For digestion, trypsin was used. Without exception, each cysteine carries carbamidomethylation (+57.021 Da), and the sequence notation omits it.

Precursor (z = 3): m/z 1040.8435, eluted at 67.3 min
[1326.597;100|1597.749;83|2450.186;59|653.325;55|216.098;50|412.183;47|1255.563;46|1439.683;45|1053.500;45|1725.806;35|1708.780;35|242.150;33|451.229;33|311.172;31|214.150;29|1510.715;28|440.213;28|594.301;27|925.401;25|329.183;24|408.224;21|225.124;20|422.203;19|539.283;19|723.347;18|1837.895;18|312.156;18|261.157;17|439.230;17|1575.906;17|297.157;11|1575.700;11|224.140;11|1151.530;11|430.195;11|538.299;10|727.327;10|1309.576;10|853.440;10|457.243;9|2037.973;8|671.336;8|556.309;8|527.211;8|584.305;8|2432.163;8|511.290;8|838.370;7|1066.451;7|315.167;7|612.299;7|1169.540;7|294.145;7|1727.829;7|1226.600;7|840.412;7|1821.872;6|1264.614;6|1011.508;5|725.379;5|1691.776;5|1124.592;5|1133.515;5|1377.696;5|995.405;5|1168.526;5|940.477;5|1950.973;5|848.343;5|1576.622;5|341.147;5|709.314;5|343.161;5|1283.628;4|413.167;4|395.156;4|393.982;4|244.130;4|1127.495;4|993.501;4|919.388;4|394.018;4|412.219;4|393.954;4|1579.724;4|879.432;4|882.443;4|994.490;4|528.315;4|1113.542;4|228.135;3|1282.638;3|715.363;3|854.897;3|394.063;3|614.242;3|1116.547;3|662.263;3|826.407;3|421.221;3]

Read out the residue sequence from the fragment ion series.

The precursor's neutral mass is 3119.509 Da, given m/z 1040.8435 and charge 3+.

Beginning at water plus a proton (19.018), read the y ions from the C-terminus:
y2 261.157: +242.139 = a gap, perhaps E + L/I, or K + N
y3 408.224: +147.067 = F
y4 594.301: +186.077 = W
y5 723.347: +129.046 = E
y6 838.370: +115.023 = D
y7 925.401: +87.031 = S
y8 1053.500: +128.099 = K
y9 1168.526: +115.026 = D
y10 1255.563: +87.037 = S
y11 1326.597: +71.034 = A
y12 1439.683: +113.086 = L/I
y13 1510.715: +71.032 = A
y14 1597.749: +87.034 = S
y15 1725.806: +128.057 = Q
y ion 2450.186: +724.380 = a stretch of undetermined residues
Difference between MH+ and the last y ion: 670.33 = a stretch of undetermined residues

From a start of one proton (1.007), the b ions read from the N-terminal end:
b2 242.150: +241.143 = a gap, perhaps L/I + Q
b3 329.183: +87.033 = S
b4 457.243: +128.060 = Q
b5 556.309: +99.066 = V
b6 671.336: +115.027 = D
b ion 1169.540: +498.204 = a stretch of undetermined residues
b ion 1282.638: +113.098 = L/I

Between the cleavages of b 1282.638 and y 1725.806, by the precursor mass: 113.08 = L/I

That gives (241.143 Da)SQVD(498.204 Da)LLQSALASDKSDEWF(242.139 Da); these steps do not settle the rest. Each L may be isoleucine.

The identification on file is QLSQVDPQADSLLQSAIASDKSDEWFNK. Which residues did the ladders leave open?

- QL: calculated 241.143, observed 241.143
- PQADS: calculated 498.207, observed 498.204
- NK: calculated 242.138, observed 242.139
Whole peptide: calculated 3119.505 Da, measured 3119.509.

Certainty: 99%
Matched peaks: 216.098 -> int. SQ | 224.140 -> b_2-H2O+ | 225.124 -> b_2-NH3+ | 228.135 -> int. QV | 242.150 -> b_2+ | 244.130 -> y_2-NH3+ | 261.157 -> y_2+ | 297.157 -> int. PQA | 311.172 -> b_3-H2O+ | 312.156 -> b_3-NH3+ | 315.167 -> int. SQV | 329.183 -> b_3+ | 341.147 -> int. DPQ | 343.161 -> int. QVD | 408.224 -> y_3+ | 412.183 -> int. DPQA | 430.195 -> int. SQVD | 439.230 -> b_4-H2O+ | 440.213 -> b_4-NH3+ | 457.243 -> b_4+ | 528.315 -> a_5+ | 538.299 -> b_5-H2O+ | 539.283 -> b_5-NH3+ | 556.309 -> b_5+ | 594.301 -> y_4+ | 612.299 -> int. PQADSL | 653.325 -> b_6-H2O+ | 671.336 -> b_6+ | 723.347 -> y_5+ | 838.370 -> y_6+ | 854.897 -> y_15-NH3++ | 925.401 -> y_7+ | 1053.500 -> y_8+ | 1151.530 -> b_11-H2O+ | 1168.526 -> y_9+ | 1169.540 -> b_11+ | 1255.563 -> y_10+ | 1264.614 -> b_12-H2O+ | 1282.638 -> b_12+ | 1309.576 -> y_11-NH3+ | 1326.597 -> y_11+ | 1377.696 -> b_13-H2O+ | 1439.683 -> y_12+ | 1510.715 -> y_13+ | 1597.749 -> y_14+ | 1708.780 -> y_15-NH3+ | 1725.806 -> y_15+ | 1821.872 -> y_16-NH3+ | 2432.163 -> y_22-H2O+ | 2450.186 -> y_22+